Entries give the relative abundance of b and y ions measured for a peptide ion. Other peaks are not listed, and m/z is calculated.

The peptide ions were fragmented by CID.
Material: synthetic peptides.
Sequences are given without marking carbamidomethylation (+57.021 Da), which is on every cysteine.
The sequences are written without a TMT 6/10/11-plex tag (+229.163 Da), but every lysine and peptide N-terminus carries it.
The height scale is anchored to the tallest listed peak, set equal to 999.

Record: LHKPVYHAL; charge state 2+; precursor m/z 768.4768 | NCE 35
301.6685|40 (y5++); 340.1979|60 (y3); 343.2543|70 (b1);
467.8156|30 (b4++); 480.3132|60 (b2); 503.2613|90 (y4);
517.3498|120 (b5++); 597.3533|70 (y8++); 598.8814|190 (b6++);
602.3297|10 (y5); 667.4109|999 (b7++); 699.3824|210 (y6);
702.9294|919 (b8++); 837.5711|260 (b3); 1033.6923|80 (b5);
1056.6404|90 (y7); 1193.6992|130 (y8); 1196.7556|120 (b6)

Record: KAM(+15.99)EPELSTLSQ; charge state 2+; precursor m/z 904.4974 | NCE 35
580.8229|189 (b6++); 587.4281|108 (b1); 637.3649|297 (b7++);
648.3563|135 (y6); 658.4652|54 (b2); 680.8810|405 (b8++);
731.4048|648 (b9++); 787.9468|756 (b10++); 805.5006|27 (b3);
831.4628|999 (b11++); 874.4517|243 (y8); 934.5432|243 (b4);
1160.6385|108 (b6); 1273.7227|135 (b7); 1360.7546|54 (b8);
1461.8024|27 (b9); 1574.8864|27 (b10)

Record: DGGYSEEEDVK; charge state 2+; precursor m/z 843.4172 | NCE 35
345.1971|599 (b1); 376.2757|220 (y1); 402.2186|30 (b2);
459.2401|50 (b3); 475.3441|949 (y2); 590.3711|160 (y3);
614.3008|10 (y8++); 622.3034|110 (b4); 642.8115|10 (y9++);
671.3222|110 (y10++); 709.3354|90 (b5); 719.4137|120 (y4);
848.4563|30 (y5); 967.4206|140 (b7); 977.4989|60 (y6);
1064.5309|120 (y7); 1096.4633|130 (b8); 1211.4901|999 (b9);
1227.5942|40 (y8); 1284.6157|30 (y9); 1310.5586|150 (b10);
1341.6372|909 (y10)

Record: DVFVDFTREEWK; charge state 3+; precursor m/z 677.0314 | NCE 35
345.1971|110 (b1); 346.2025|20 (y3++); 376.2757|110 (y1);
444.2656|70 (b2); 488.7743|20 (y5++); 539.2982|20 (y6++);
562.3550|280 (y2); 591.3340|160 (b3); 605.3269|70 (b8++);
612.8323|999 (y7++); 690.4024|90 (b4); 691.3976|120 (y3);
719.8801|70 (y9++); 734.3695|240 (b10++); 793.4142|120 (y10++);
805.4293|779 (b5); 820.4402|120 (y4); 827.4092|50 (b11++);
842.9484|140 (y11++); 952.4977|60 (b6); 1053.5454|20 (b7)

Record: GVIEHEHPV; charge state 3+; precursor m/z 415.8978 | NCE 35
215.1390|310 (y2); 287.1917|10 (b1); 309.6534|90 (y5++);
374.1747|10 (y6++); 383.2265|370 (b5++); 386.2601|80 (b2);
447.7478|70 (b6++); 481.2405|40 (y4); 499.3441|70 (b3);
516.2772|999 (b7++); 564.8036|20 (b8++); 618.2994|50 (y5);
628.3867|80 (b4); 747.3420|10 (y6); 765.4457|20 (b5);
894.4882|50 (b6)

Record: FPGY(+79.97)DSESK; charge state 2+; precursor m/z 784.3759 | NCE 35
376.2757|110 (y1); 377.2386|679 (b1); 397.7083|10 (y5++);
463.3078|220 (y2); 474.2914|10 (b2); 531.3129|20 (b3);
547.7339|10 (y7++); 592.3503|40 (y3); 596.2603|260 (y8++);
679.3824|569 (y4); 774.3425|20 (b4); 794.4093|40 (y5);
889.3694|450 (b5); 976.4015|10 (b6); 1037.4390|40 (y6);
1094.4604|140 (y7); 1105.4441|110 (b7); 1191.5132|999 (y8);
1192.4761|420 (b8)

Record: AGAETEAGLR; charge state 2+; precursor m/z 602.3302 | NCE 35
175.1190|60 (y1); 273.1557|80 (y5++); 288.2030|20 (y2);
301.2073|120 (b1); 345.2245|20 (y3); 358.2288|70 (b2);
416.2616|999 (y4); 429.2659|130 (b3); 545.3042|40 (y5);
558.3085|440 (b4); 646.3519|400 (y6); 659.3562|180 (b5);
775.3945|90 (y7); 788.3987|929 (b6); 846.4316|80 (y8);
859.4359|240 (b7); 903.4531|360 (y9); 916.4573|470 (b8);
1029.5414|230 (b9)

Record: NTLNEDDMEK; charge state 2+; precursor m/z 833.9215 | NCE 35
344.2131|120 (b1); 376.2757|300 (y1); 445.2608|140 (b2);
505.3183|100 (y2); 558.3448|160 (b3); 636.3588|999 (y3);
662.3186|30 (y9++); 672.3878|140 (b4); 751.3857|689 (y4);
801.4304|609 (b5); 866.4127|200 (y5); 916.4573|589 (b6);
995.4553|140 (y6); 1031.4843|789 (b7); 1109.4982|270 (y7);
1162.5248|80 (b8); 1222.5823|160 (y8); 1291.5674|260 (b9);
1323.6300|130 (y9)